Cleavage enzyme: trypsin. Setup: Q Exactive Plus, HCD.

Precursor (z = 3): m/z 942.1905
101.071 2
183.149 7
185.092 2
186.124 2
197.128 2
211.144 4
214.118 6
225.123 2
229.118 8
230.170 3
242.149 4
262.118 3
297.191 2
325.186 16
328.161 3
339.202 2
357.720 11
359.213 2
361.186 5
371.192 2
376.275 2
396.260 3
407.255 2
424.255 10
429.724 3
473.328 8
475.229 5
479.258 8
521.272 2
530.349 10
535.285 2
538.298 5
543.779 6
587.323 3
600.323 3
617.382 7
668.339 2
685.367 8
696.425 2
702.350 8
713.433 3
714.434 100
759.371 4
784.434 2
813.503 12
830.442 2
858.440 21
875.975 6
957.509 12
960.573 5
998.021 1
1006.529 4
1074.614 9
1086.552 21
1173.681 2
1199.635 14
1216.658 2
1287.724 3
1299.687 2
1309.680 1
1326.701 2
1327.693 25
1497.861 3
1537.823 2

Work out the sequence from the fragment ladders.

The precursor appears at m/z 942.1905 with charge 3+; its neutral mass is 2823.550 Da.

y-ion series, C-terminus onward, starting at 19.018 (water plus a proton):
y1 376.275: +357.257 = K(+229.16)
y2 473.328: +97.053 = P
y3 530.349: +57.021 = G
y4 617.382: +87.033 = S
y5 714.434: +97.052 = P
y6 813.503: +99.069 = V
y7 960.573: +147.070 = F
y8 1074.614: +114.041 = N
y9 1173.681: +99.067 = V
y10 1287.724: +114.043 = N
y12 1497.861: +210.137 = a gap (could be L/I + P, in either order)
MH+ minus the last y ion: 1326.70 = a stretch that the mass alone does not identify

b series (read from the N-terminus; start 1.007, a proton):
b1 359.213: +358.206 = E with the terminal +229.16
b3 587.323: +228.110 = a gap (could be D + L/I, or E + V, or M + P, in either order)
b4 702.350: +115.027 = D
b5 759.371: +57.021 = G
b6 858.440: +99.069 = V
b7 957.509: +99.069 = V
b8 1086.552: +129.043 = E
b9 1199.635: +113.083 = L/I
b10 1327.693: +128.058 = Q
b12 1537.823: +210.130 = a gap (could be L/I + P, in either order)

Together the steps give [+229.1629]-E[gap 228.110]DGVVELQ[gap 210.130]NVNFVPSGPK[+229.1629], with each open stretch written as its mass. I and L are not distinguished.

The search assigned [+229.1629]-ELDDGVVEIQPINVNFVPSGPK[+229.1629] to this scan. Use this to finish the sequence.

LD weighs 228.111, for the gap of 228.110.
PI weighs 210.137, for the gap of 210.130.
Whole peptide: calculated 2823.542 Da, measured 2823.550.

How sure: almost certain, 99%
Explained peaks: y5+ (714.434), b10+ (1327.693), b6+ (858.440), b8+ (1086.552), internal-PIN (325.186), b9+ (1199.635), y6+ (813.503), b7+ (957.509), y5++ (357.720), y3+ (530.349), internal-PINV (424.255), y8+ (1074.614), y2+ (473.328), b4+ (702.350), internal-PINVNF (685.367), internal-LD (229.118), y4+ (617.382), internal-PI-CO (183.149), internal-NV (214.118), internal-PINVN (538.298), internal-VNF (361.186), internal-NVNF (475.229), y7+ (960.573), b5+ (759.371), internal-PI (211.144), internal-IQ (242.149), y12+ (1497.861), tag ion (230.170), b3+ (587.323), internal-NVN (328.161), internal-NF (262.118), y10+ (1287.724), y5-H2O+ (696.425), y1+ (376.275), y6++ (407.255), a6+ (830.442), y9+ (1173.681), internal-NV-CO (186.124), b12+ (1537.823), internal-IQP (339.202), internal-EIQ (371.192), internal-PS (185.092), imm. Q (101.071), b1+ (359.213), internal-VP (197.128), b10-H2O+ (1309.680)